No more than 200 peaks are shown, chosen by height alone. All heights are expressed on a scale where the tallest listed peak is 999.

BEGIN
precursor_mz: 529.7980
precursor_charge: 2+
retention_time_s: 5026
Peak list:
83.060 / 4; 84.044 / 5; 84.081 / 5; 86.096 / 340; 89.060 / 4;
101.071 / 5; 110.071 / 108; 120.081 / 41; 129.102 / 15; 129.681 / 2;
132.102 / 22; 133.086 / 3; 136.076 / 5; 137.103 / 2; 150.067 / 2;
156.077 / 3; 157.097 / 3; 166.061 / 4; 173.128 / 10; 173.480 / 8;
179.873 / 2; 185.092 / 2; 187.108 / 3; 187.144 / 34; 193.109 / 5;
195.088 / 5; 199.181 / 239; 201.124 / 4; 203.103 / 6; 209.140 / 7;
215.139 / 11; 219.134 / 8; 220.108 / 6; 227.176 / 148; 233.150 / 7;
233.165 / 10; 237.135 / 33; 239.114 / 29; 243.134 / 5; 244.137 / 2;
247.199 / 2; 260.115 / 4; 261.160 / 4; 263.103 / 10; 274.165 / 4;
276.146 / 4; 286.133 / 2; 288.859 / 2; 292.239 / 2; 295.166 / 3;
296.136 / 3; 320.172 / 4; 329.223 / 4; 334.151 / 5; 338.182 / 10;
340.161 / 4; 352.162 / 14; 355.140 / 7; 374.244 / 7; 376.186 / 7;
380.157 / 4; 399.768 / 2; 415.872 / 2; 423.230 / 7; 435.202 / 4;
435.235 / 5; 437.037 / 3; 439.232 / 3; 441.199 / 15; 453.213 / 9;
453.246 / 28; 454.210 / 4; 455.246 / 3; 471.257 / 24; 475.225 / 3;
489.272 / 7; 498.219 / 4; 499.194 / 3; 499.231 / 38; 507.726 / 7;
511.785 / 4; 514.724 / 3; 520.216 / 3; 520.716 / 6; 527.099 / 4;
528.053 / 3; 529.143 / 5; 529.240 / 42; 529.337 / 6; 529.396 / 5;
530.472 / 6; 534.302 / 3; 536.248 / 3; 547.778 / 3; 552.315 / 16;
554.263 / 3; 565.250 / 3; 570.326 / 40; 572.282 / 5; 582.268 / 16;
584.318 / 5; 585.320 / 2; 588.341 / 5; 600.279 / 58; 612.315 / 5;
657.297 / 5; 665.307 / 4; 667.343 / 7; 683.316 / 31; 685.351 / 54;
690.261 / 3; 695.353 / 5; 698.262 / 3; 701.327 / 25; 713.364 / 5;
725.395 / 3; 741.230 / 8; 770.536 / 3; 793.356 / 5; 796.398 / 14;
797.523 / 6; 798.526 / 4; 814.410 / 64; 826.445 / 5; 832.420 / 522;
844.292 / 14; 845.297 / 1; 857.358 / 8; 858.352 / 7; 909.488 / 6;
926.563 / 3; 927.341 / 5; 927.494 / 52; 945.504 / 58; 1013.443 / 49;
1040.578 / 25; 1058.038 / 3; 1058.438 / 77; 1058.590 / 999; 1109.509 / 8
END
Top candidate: LLFDVHTTL
Estimated confidence: 0.99
Modifications: none; Chemical formula: C50H79N11O14; Mass error: +0.6 ppm; Explained intensity: 80%; Cleavages seen: 8 of 8; Protein match: Ciliogenesis and planar polarity effector 1 (CPLANE1, Q9H799); Organism: Homo sapiens; Measured neutral mass: 1057.581 Da; Residues the ladder does not order: none
Fragment assignments: 132.102 y1, 233.150 y2, 471.257 y4, 570.326 y5, 685.351 y6, 832.420 y7, 945.504 y8, 227.176 b2, 374.244 b3, 489.272 b4, 588.341 b5, 725.395 b6, 826.445 b7, 927.494 b8, 215.139 y2-H2O, 453.246 y4-H2O, 552.315 y5-H2O, 667.343 y6-H2O, 814.410 y7-H2O, 909.488 b8-H2O, 455.246 b8-H2O^2, 199.181 a2, 1058.590 prec, 185.092 internal-TT-H2O, 203.103 internal-TT, 209.140 internal-VH-CO, 233.165 internal-LF-CO, 237.135 internal-VH, 239.114 internal-HT, 261.160 internal-LF, 263.103 internal-FD, 320.172 internal-VHT-H2O, 338.182 internal-VHT, 340.161 internal-HTT, 352.162 internal-DVH, 376.186 internal-LFD, 439.232 internal-VHTT, 453.213 internal-DVHT, 499.231 internal-FDVH, 86.096 imm. L/I, 110.071 imm. H, 120.081 imm. F

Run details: The sample material stems from Homo sapiens. Conditions of this sample: run type: fraction series; strain: SK-N-MC expressing HLA-A*02:01; material: cells; health: Ewing sarcoma; treatment: untreated; extract: HLA class I peptides (bb7.2 immunoprecipitation); fraction: 2. Take into account that no protease digestion was applied to these peptides. Mass spectrometer: Orbitrap Fusion.